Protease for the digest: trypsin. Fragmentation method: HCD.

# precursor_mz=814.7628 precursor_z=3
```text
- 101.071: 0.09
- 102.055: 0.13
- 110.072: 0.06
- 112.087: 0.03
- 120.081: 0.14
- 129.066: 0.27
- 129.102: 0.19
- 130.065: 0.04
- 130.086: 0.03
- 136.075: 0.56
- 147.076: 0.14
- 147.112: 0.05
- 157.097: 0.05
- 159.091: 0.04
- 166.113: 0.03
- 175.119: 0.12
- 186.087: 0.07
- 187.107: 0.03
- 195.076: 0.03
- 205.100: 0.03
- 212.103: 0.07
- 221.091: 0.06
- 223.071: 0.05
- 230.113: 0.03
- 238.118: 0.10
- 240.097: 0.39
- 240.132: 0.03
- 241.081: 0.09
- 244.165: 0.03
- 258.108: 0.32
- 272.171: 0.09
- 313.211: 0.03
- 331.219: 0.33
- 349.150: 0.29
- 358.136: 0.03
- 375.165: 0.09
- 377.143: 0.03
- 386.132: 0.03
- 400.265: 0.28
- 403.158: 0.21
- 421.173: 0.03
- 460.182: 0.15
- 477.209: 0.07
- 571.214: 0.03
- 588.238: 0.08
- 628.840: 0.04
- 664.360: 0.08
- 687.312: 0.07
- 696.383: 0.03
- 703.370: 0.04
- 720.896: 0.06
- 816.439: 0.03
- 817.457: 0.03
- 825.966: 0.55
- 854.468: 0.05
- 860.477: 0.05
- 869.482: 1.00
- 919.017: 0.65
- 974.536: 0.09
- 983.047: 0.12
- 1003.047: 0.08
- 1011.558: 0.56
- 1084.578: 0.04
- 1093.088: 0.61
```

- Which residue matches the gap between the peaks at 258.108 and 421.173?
  Gap 163.065: tyrosine (Y), residue mass 163.063.

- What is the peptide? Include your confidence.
  EQYGQVSPLLASQGLASPGIDRR - 99%

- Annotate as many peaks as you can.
  y17²⁺	869.482
y18²⁺	919.017
y21²⁺	1093.088
y20²⁺	1011.558
imm(Y)	136.075
y16²⁺	825.966
b2-H2O	240.097
y2	331.219
b2	258.108
internal-QYG	349.150
b3-H2O	403.158
b4-H2O	460.182
a1	102.055
y1	175.119
y19²⁺	983.047
b2-NH3	241.081
imm(Q)	101.071
y19-NH3²⁺	974.536
y13²⁺	664.360
b5-H2O	588.238
y20-NH3²⁺	1003.047
internal-GQ	186.087
b6-H2O	687.312
internal-QYGQ	477.209
internal-YG	221.091
y14²⁺	720.896
y17-H2O²⁺	860.477
y21-NH3²⁺	1084.578
y12²⁺	628.840
y6-NH3	696.383
y16-NH3²⁺	817.457
y2-H2O	313.211
a2	230.113
internal-VS	187.107
b3	421.173
imm(R-NH3)	112.087
y2²⁺	166.113

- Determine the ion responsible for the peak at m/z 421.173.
  The identity of the m/z 421.173 peak is b3: the first 3 residues (EQY), charge 1+.